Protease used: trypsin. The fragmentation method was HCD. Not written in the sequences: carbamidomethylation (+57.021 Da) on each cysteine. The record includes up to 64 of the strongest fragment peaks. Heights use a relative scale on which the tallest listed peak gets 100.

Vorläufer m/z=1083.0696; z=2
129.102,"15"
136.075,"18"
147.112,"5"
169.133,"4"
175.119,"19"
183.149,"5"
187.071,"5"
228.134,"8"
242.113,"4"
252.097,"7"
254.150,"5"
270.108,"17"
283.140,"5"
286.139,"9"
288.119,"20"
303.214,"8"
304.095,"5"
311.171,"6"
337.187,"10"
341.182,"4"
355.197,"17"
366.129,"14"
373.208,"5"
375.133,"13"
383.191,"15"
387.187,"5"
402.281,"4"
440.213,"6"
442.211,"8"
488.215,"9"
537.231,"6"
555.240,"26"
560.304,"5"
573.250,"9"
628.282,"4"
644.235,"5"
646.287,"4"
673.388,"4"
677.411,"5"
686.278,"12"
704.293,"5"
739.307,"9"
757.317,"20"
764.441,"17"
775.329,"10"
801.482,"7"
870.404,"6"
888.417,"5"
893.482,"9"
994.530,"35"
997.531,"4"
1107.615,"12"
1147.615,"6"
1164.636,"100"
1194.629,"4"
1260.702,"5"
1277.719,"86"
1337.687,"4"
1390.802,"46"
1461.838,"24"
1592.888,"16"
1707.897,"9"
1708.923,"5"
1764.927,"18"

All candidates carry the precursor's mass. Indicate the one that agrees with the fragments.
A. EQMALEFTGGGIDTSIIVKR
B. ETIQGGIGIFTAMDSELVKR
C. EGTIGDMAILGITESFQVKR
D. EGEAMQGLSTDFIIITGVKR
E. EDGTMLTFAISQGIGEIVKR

Answer: C
b and y ions matched in the spectrum: 4 for A, 3 for B, 21 for C, 4 for D and 3 for E.

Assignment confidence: high, 99%
Fragment assignments:
y10 1164.64
y11 1277.72
y12 1390.80
y8 994.53
b6-H2O 555.24
y13 1461.84
b8-H2O 757.32
b3 288.12
y1 175.12
y16 1764.93
y6 764.44
b3-H2O 270.11
y14 1592.89
b4-H2O 383.19
int GDMA 375.13
b7-H2O 686.28
y9 1107.62
b8 775.33
y7 893.48
int IGD 286.14
y15 1707.90
b6 573.25
int QV 228.13
y2 303.21
b5-H2O 440.21
b9-H2O 870.40
y10-NH3 1147.62
y11-NH3 1260.70
b2 187.07
b7 704.29
int TIGD 387.19
y5 677.41
int GDM 304.10
b9 888.42
y3 402.28